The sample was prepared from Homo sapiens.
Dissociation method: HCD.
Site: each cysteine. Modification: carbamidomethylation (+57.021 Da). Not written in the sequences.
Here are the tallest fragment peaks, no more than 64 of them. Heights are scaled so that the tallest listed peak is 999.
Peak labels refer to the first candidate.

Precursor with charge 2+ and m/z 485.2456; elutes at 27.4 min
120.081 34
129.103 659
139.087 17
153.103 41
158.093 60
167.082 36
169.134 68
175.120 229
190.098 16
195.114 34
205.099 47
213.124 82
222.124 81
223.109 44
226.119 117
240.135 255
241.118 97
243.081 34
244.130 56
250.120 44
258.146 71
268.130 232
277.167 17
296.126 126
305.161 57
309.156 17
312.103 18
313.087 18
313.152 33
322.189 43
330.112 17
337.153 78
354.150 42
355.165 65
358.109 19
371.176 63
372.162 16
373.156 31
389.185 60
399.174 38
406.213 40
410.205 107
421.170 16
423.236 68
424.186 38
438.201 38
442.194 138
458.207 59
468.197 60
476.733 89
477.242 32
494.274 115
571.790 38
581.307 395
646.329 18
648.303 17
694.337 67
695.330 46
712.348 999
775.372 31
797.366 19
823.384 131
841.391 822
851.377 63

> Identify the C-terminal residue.
The residue is arginine (R).

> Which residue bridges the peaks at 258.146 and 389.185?
It works out to 131.039, which fits methionine (M) (residue mass 131.040).

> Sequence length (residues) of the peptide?
A total of 8 residues.

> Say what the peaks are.
712.348 -> y_6, 841.391 -> y_7, 581.307 -> y_5, 240.135 -> b_2-H2O, 175.120 -> y_1, 823.384 -> y_7-H2O, 494.274 -> y_4, 241.118 -> b_2-NH3, 476.733 -> prec-NH3²⁺, 258.146 -> b_2, 423.236 -> y_3, 694.337 -> y_6-H2O, 371.176 -> b_3-H2O, 158.093 -> y_1-NH3, 389.185 -> b_3, 458.207 -> b_4-H2O, 305.161 -> y_2-NH3, 322.189 -> y_2, 406.213 -> y_3-NH3, 120.081 -> imm(F), 648.303 -> b_6, 372.162 -> b_3-NH3

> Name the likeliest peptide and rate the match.
KEMSATFR
Chance of being right: 99%
Other candidates: none

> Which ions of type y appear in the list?
y1, y2, y3, y4, y5, y6 and y7.

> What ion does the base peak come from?
At m/z 712.348 the ion is y_6, which denotes the last 6 residues (MSATFR), charge 1+.

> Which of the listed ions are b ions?
b2, b3 and b6.

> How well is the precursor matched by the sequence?
From the calculated m/z, 485.2448, an error of +1.7 ppm follows.